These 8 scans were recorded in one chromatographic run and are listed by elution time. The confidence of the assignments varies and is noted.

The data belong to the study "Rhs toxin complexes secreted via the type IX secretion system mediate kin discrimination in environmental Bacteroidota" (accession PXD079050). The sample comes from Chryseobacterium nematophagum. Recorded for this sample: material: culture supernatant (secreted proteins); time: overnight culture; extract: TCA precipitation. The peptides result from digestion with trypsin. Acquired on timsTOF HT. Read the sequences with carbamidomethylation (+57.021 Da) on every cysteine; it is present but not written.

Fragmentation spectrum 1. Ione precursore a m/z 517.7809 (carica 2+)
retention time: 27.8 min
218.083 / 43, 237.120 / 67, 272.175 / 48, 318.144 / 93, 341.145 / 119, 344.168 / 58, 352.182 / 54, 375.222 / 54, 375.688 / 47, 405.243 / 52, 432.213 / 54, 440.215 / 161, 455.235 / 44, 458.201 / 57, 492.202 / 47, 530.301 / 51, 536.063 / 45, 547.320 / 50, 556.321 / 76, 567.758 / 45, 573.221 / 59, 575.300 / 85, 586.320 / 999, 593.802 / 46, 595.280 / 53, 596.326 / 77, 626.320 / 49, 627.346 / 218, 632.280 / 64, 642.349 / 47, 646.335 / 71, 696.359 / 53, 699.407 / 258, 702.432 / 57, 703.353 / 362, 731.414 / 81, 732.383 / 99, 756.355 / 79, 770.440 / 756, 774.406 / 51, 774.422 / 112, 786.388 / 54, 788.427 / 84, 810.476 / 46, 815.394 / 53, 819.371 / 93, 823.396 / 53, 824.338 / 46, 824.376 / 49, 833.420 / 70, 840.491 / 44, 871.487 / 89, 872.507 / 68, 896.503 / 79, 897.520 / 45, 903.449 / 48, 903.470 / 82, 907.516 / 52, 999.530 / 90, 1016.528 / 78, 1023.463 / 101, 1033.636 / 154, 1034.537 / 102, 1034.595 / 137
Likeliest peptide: YTALPNEVK - 99%
Formula: C47H75N11O15
Theoretical neutral mass: 1033.5444 Da
Precursor error: +2.7 ppm
Backbone bonds with an ion: 5 of 8
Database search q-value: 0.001
Species: Chryseobacterium nematophagum
Fragment ions: [(237.120, "a2"), (318.144, "b3-H2O"), (341.145, "internal PNE"), (375.222, "y3"), (440.215, "internal PNEV"), (586.320, "y5"), (699.407, "y6"), (770.440, "y7"), (871.487, "y8")]

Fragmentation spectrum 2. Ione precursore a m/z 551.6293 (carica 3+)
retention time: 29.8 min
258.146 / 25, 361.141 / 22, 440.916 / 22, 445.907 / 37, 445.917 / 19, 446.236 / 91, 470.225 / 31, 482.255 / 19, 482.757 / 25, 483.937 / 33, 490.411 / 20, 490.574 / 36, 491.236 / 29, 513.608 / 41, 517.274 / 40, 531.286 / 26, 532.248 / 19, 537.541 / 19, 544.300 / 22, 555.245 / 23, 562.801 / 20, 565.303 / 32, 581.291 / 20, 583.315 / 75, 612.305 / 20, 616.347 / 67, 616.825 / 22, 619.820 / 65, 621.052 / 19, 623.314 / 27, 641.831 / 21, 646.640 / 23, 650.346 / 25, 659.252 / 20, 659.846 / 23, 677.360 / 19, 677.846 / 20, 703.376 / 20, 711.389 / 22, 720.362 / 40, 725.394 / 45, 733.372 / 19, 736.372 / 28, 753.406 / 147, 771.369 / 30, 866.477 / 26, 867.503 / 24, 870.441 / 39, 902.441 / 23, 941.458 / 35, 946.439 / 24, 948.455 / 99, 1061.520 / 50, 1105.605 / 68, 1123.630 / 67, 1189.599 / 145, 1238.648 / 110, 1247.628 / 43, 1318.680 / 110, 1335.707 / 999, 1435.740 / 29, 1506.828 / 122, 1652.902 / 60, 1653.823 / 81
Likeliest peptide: FGLPDEKIHNNIQK - 90%
Formula: C74H117N21O22
Theoretical neutral mass: 1651.8682 Da
Precursor error: -1.3 ppm
Backbone bonds with an ion: 6 of 13
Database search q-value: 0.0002
Species: Chryseobacterium nematophagum
Fragment ions: [(258.146, "y2-NH3"), (445.907, "y11+++"), (470.225, "internal PDEK"), (583.315, "internal PDEKI"), (616.347, "y5"), (619.820, "y10++"), (659.846, "y11-NH3++"), (736.372, "y6-NH3"), (753.406, "y6"), (866.477, "y7"), (1105.605, "y9-H2O"), (1123.630, "y9"), (1238.648, "y10"), (1247.628, "b11-H2O"), (1318.680, "y11-NH3"), (1335.707, "y11")]

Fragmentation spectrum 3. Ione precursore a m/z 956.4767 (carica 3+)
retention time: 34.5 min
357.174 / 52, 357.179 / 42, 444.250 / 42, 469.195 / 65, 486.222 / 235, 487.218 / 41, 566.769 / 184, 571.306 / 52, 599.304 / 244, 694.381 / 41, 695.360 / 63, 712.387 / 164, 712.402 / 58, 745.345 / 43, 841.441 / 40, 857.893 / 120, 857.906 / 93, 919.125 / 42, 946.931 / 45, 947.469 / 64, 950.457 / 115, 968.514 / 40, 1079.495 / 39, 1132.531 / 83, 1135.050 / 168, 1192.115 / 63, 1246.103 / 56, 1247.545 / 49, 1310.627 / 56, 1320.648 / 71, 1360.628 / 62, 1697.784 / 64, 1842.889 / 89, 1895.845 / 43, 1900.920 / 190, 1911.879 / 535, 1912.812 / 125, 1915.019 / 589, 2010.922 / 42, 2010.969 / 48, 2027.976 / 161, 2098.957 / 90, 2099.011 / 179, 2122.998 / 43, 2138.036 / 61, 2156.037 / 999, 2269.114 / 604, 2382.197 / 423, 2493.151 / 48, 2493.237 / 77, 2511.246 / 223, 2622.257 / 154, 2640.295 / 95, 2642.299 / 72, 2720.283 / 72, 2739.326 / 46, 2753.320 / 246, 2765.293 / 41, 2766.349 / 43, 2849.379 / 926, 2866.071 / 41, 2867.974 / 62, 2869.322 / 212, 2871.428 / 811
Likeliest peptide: INEELIGAQGKPQEIDGYYRTDETK - 99%
Formula: C124H195N33O45
Theoretical neutral mass: 2866.3985 Da
Precursor error: +3.4 ppm
Backbone bonds with an ion: 16 of 24
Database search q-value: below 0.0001
Species: Chryseobacterium nematophagum
Fragment ions: [(357.179, "b3"), (469.195, "b4-NH3"), (486.222, "b4"), (566.769, "y9++"), (571.306, "a5"), (599.304, "b5"), (694.381, "b6-H2O"), (695.360, "b6-NH3"), (712.387, "b6"), (745.345, "y12++"), (857.906, "y14++"), (950.457, "y16++"), (968.514, "b9"), (1132.531, "y9"), (1135.050, "y20++"), (1246.103, "b22++"), (1247.545, "y10"), (1310.627, "b23++"), (1320.648, "y23++"), (1360.628, "y11"), (1697.784, "y14-NH3"), (1842.889, "y15"), (2010.922, "y17-NH3"), (2027.976, "y17"), (2099.011, "y18"), (2138.036, "y19-H2O"), (2156.037, "y19"), (2269.114, "y20"), (2382.197, "y21"), (2493.237, "y22-H2O"), (2511.246, "y22"), (2622.257, "y23-H2O"), (2640.295, "y23")]

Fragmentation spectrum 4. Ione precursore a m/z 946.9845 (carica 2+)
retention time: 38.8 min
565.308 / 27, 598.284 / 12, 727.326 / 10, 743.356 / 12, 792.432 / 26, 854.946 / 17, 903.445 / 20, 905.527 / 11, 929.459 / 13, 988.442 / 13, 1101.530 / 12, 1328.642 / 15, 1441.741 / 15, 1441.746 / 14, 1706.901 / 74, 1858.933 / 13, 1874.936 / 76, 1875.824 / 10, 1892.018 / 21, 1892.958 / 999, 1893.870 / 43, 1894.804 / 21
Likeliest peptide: ADHKLNLLNFESSYNK - 90%
Formula: C84H129N23O27
Theoretical neutral mass: 1891.9428 Da
Precursor error: +6.1 ppm
Backbone bonds with an ion: 7 of 15
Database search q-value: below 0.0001
Fragment ions: [(565.308, "b5"), (598.284, "y5"), (727.326, "y6"), (792.432, "b7"), (905.527, "b8"), (988.442, "y8"), (1101.530, "y9"), (1328.642, "y11"), (1441.741, "y12"), (1706.901, "y14"), (1892.958, "p")]

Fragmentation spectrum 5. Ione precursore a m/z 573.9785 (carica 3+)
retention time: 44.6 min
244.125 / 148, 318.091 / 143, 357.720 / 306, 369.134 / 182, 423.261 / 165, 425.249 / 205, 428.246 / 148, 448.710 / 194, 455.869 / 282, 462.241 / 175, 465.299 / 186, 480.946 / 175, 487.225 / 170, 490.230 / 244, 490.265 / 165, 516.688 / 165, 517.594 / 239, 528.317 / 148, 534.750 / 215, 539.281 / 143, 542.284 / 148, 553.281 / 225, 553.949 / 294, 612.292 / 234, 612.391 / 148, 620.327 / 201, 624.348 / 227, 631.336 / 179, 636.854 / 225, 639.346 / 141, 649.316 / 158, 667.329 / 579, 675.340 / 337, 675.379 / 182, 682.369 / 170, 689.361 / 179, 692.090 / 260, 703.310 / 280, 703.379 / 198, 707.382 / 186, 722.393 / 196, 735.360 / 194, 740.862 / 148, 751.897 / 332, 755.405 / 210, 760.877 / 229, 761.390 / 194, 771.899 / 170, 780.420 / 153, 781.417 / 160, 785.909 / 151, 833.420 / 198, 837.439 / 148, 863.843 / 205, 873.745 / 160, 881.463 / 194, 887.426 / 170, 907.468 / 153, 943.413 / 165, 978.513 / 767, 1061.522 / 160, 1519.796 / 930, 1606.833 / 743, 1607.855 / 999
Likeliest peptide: LSNGEKLPTLEDYLK - 99%
Formula: C77H126N18O26
Theoretical neutral mass: 1718.9091 Da
Precursor error: +2.7 ppm
Backbone bonds with an ion: 8 of 14
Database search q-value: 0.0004
Fragment ions: [(423.261, "y3"), (462.241, "b9-NH3++"), (612.292, "b6-NH3"), (649.316, "y5-H2O"), (667.329, "y5"), (703.379, "y12++"), (751.897, "y13-NH3++"), (780.420, "y6"), (881.463, "y7"), (978.513, "y8"), (1519.796, "y13"), (1606.833, "y14")]

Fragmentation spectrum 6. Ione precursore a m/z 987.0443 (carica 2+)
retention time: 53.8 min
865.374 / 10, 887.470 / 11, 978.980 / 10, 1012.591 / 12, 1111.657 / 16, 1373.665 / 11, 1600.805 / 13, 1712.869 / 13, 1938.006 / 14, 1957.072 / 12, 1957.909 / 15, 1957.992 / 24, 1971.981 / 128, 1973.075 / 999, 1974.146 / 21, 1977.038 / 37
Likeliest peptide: KAWNESTSEILNNLILK - 60%
Fragment ions: [(887.470, "y15++"), (1373.665, "b12"), (1600.805, "b14"), (1973.075, "p")]

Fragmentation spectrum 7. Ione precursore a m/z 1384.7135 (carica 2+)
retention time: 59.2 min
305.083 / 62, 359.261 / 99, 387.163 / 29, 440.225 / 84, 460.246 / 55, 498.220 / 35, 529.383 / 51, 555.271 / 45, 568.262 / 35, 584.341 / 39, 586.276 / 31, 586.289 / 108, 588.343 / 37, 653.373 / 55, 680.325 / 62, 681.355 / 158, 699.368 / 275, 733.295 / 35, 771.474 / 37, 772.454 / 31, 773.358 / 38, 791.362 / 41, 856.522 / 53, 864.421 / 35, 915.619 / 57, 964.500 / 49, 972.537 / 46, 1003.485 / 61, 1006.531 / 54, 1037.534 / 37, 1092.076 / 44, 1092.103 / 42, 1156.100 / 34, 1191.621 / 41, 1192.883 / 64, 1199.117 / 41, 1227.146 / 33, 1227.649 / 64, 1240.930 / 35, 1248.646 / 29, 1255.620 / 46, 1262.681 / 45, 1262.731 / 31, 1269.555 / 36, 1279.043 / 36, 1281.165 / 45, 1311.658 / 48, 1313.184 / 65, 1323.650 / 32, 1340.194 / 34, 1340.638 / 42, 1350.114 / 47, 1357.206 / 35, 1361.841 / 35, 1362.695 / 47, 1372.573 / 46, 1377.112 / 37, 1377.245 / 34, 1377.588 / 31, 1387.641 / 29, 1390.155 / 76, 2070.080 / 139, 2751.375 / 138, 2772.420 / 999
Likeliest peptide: TVDAAQLPFTFGEEFTKDNQGLVLK - 90%
Formula: C126H194N30O40
Theoretical neutral mass: 2767.4069 Da
Precursor error: +2.0 ppm
Backbone bonds with an ion: 10 of 24
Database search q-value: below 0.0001
Fragment ions: [(359.261, "y3"), (568.262, "b6-H2O"), (586.289, "b6"), (681.355, "b7-H2O"), (699.368, "b7"), (771.474, "y7"), (1092.076, "y19++"), (1156.100, "y20++"), (1191.621, "b11"), (1227.146, "y22++"), (1227.649, "y22++ iso1"), (1248.646, "b12"), (1262.731, "y11"), (1311.658, "b24++"), (2070.080, "y18")]

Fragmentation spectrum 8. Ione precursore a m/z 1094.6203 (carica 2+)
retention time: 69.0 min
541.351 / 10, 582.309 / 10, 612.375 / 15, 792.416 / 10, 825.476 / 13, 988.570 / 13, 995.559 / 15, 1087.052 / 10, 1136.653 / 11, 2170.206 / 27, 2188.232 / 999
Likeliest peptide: AKEIGLVNEVFPIEELLFK - 60%
Fragment ions: [(612.375, "b6"), (825.476, "b8"), (988.570, "y8"), (2188.232, "p")]